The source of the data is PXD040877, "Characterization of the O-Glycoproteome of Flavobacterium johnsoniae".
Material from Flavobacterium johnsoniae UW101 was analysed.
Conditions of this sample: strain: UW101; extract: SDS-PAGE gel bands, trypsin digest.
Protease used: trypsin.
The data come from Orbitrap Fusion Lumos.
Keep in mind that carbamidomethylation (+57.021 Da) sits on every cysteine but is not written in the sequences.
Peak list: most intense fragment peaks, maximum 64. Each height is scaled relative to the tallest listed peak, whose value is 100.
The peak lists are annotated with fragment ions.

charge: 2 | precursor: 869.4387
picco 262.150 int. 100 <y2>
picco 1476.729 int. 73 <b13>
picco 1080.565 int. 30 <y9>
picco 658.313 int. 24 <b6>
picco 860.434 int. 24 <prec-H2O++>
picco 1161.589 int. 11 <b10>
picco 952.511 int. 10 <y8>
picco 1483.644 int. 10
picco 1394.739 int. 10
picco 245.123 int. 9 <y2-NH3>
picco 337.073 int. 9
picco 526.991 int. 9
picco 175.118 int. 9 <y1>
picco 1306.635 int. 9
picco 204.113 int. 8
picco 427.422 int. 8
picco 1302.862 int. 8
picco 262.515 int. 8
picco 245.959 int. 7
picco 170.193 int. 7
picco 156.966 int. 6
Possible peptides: {"VTGREDQYLVSLDSR": "90%"}
Molecular formula: C73H120N22O27
Theoretical neutral mass: 1736.8693 Da
Error: -3.7 ppm
Explained intensity: 75%
Bond coverage: 5 of 14
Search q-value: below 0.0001
Protein: NAD kinase (nadK, A5FJ93)
Position in protein: 235-249
Taxon: Flavobacterium johnsoniae
Neutral mass: 1736.863 Da
Residues the ladder does not order: V1-D6, Y8-V10, S11-D13